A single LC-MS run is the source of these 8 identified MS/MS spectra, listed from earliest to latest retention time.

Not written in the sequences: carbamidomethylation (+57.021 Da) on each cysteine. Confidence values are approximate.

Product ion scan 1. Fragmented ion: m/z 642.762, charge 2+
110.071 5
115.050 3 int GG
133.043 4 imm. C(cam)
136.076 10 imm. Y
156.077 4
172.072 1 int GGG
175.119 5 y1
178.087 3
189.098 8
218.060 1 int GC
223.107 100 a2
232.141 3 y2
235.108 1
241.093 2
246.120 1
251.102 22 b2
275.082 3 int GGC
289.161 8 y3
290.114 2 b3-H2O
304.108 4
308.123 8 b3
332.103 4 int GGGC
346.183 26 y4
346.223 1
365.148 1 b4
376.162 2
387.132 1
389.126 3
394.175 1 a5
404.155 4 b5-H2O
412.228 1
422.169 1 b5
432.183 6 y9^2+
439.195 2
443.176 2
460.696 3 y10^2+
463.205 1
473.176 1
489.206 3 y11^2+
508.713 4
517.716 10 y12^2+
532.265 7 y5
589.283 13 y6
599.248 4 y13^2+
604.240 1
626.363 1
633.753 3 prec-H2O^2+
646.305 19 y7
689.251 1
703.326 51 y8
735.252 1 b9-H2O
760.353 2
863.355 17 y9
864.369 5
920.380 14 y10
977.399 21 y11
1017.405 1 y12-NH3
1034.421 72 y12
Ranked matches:
* SYGGGCGGGWGGGR, 0.99
Residues whose order the peaks leave open: none

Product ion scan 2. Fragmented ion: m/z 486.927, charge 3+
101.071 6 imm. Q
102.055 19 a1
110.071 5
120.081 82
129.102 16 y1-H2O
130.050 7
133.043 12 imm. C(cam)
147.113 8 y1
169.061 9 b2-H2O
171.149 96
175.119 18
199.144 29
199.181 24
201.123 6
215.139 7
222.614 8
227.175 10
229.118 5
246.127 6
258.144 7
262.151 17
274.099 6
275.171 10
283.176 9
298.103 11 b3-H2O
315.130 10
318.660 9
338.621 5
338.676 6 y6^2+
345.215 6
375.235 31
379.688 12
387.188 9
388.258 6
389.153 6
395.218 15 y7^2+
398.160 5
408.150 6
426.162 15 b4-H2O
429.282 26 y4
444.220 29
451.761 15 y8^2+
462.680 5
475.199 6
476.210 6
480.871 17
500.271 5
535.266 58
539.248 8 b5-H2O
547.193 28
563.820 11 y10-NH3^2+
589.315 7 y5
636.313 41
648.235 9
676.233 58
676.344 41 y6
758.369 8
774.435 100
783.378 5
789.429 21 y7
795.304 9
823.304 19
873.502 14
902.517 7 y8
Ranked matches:
* EGEQILISCPGKK, 0.99
Residues whose order the peaks leave open: E1-I5, P10-K12
Likely also present: CRDDEFTCLSR (3+, m/z 486.88): 175.119: y1, 262.151: y2, 375.235: y3, 535.266: y4, 547.193: b4, 636.313: y5, 676.233: b5, 783.378: y6, 823.304: b6

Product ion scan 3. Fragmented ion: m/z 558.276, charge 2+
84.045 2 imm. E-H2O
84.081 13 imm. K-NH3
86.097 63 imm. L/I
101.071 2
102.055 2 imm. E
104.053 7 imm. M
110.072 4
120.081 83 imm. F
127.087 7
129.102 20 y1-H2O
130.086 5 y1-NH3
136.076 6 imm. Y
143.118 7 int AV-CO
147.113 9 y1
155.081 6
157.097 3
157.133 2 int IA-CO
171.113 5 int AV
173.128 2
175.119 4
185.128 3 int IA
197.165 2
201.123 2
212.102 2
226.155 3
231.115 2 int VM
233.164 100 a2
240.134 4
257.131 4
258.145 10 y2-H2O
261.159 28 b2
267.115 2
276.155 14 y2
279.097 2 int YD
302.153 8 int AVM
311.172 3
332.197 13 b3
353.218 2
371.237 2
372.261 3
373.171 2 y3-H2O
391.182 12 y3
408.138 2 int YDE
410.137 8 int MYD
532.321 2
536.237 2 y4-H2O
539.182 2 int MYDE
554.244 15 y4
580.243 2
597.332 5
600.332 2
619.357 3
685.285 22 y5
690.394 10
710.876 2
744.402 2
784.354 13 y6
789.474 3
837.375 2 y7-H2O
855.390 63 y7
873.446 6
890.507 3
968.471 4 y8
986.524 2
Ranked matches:
* FIAVMYDEK, 0.99
Residues whose order the peaks leave open: none

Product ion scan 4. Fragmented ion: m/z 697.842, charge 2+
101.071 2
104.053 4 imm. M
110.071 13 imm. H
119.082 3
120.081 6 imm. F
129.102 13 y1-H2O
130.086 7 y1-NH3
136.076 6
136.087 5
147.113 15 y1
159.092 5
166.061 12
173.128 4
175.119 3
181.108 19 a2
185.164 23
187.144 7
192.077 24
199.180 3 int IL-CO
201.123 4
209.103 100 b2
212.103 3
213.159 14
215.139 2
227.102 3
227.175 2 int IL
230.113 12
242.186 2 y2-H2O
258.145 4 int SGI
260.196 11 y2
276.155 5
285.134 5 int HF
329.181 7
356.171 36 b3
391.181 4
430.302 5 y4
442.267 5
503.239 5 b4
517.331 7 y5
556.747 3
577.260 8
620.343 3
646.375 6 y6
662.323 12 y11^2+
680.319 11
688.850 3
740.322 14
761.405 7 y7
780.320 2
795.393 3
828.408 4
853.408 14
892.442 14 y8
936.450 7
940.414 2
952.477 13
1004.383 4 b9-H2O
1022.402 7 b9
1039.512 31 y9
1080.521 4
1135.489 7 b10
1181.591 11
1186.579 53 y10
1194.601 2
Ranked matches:
* AHFFMDESGILK, 0.99
Residues whose order the peaks leave open: none

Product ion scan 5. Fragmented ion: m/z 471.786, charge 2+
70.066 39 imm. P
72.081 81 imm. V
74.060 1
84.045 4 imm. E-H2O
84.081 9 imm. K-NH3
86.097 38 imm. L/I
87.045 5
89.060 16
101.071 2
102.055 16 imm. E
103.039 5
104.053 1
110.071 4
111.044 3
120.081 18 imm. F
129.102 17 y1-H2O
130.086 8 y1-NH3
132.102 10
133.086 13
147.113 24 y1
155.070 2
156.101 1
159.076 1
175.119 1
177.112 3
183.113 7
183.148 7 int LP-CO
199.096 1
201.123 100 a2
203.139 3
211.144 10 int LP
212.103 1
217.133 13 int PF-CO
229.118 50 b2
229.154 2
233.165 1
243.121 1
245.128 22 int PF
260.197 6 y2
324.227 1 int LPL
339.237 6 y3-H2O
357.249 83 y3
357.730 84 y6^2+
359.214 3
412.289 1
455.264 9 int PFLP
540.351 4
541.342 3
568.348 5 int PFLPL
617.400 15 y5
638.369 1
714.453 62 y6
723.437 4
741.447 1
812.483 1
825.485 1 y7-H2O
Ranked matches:
* VEPFLPLK, 0.98
Residues whose order the peaks leave open: V1-E2, F4-L5

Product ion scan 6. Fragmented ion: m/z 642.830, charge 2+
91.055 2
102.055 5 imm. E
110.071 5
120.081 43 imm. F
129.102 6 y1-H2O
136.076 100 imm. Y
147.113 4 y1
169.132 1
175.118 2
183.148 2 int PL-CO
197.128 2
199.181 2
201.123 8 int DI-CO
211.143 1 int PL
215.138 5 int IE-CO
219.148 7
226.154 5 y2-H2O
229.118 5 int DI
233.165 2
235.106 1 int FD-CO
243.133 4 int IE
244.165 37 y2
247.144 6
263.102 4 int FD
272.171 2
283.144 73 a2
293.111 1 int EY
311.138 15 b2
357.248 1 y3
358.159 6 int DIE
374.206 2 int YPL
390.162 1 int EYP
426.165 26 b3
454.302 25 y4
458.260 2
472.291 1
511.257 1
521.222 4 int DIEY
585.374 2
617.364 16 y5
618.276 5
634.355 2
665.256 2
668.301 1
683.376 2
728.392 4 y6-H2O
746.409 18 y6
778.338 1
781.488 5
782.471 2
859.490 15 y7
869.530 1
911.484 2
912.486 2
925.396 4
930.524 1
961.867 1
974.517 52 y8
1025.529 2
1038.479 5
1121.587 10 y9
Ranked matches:
* YFDIEYPLPK, 0.99
Residues whose order the peaks leave open: none

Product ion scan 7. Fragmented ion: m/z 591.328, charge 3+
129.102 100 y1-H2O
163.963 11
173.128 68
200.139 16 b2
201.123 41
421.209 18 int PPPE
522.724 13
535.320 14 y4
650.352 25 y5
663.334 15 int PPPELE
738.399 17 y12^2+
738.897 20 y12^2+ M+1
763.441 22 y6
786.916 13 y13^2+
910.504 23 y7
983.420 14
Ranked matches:
* AKPPPELEFIDIFQK, 0.90
Residues whose order the peaks leave open: A1-K2, P4-E8, I12-K15

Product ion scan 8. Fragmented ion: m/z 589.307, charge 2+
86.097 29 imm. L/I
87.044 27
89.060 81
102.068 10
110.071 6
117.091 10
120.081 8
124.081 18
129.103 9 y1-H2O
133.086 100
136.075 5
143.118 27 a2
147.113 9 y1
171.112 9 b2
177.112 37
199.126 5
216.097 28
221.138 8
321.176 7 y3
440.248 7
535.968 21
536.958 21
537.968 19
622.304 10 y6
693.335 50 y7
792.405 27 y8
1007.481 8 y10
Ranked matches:
* GISQVASDVSSK, 0.99
Residues whose order the peaks leave open: G1-I2, S3-Q4, S7-V9

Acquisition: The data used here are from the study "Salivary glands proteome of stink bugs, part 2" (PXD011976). This one is from Nezara viridula. Sample details: material: salivary glands; sex and stage: mature female; extract: soluble protein extract, trypsin digest. Digestion of the proteins employed trypsin. Tandem mass spectra were obtained on Q Exactive Plus.